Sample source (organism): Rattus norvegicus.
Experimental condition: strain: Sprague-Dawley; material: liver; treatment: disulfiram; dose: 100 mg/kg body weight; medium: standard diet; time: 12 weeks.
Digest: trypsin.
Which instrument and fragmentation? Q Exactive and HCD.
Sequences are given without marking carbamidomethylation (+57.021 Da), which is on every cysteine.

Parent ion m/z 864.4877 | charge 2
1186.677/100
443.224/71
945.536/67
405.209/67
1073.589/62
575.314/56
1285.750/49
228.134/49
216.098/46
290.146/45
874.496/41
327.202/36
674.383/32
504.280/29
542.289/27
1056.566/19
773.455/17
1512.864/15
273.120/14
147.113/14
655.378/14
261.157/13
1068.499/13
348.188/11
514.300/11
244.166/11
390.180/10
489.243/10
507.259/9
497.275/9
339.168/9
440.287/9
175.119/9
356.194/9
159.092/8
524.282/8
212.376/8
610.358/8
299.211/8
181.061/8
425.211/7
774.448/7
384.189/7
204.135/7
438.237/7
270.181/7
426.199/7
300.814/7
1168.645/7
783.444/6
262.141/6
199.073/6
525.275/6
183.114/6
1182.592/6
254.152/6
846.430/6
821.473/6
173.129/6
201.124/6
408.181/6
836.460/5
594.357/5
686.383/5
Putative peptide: SQGK[+42.0106]VLQATVVAVGSGGK
Probability: 0.90
Formula: C74H130N22O25 | Theoretical neutral mass: 1726.9577 Da | Precursor mass error: +1.8 ppm | Intensity explained: 80% | Bond coverage: 16 of 17 | Taxon: Rattus norvegicus | Observed mass: 1726.961 Da | Residues the ladder does not order: S1-Q2
Matched peaks:
1186.677/100 (y13)
443.224/71 (b4)
945.536/67 (y11)
405.209/67 (y5)
1073.589/62 (y12)
575.314/56 (y7)
1285.750/49 (y14)
228.134/49 (int(GK[+42.0106]))
216.098/46 (b2)
290.146/45 (none)
874.496/41 (y10)
327.202/36 (int(GK[+42.0106]V))
674.383/32 (y8)
504.280/29 (y6)
542.289/27 (b5)
1056.566/19 (y12-NH3)
773.455/17 (y9)
1512.864/15 (y16)
273.120/14 (b3)
147.113/14 (y1)
655.378/14 (b6)
261.157/13 (y3)
1068.499/13 (none)
348.188/11 (y4)
514.300/11 (a5)
244.166/11 (none)
390.180/10 (none)
489.243/10 (none)
507.259/9 (none)
497.275/9 (none)
339.168/9 (none)
440.287/9 (int(GK[+42.0106]VL))
175.119/9 (none)
356.194/9 (int(QGK[+42.0106]))
159.092/8 (none)
524.282/8 (b5-H2O)
212.376/8 (none)
610.358/8 (none)
299.211/8 (none)
181.061/8 (none)
425.211/7 (b4-H2O)
774.448/7 (none)
384.189/7 (none)
204.135/7 (y2)
438.237/7 (none)
270.181/7 (int(K[+42.0106]V))
426.199/7 (b4-NH3)
300.814/7 (none)
1168.645/7 (none)
783.444/6 (b7)
262.141/6 (none)
199.073/6 (b2-NH3)
525.275/6 (b5-NH3)
183.114/6 (int(TV-H2O))
1182.592/6 (none)
254.152/6 (none)
846.430/6 (none)
821.473/6 (none)
173.129/6 (int(TV-CO))
201.124/6 (int(TV))
408.181/6 (none)
836.460/5 (b8-H2O)
594.357/5 (none)
686.383/5 (none)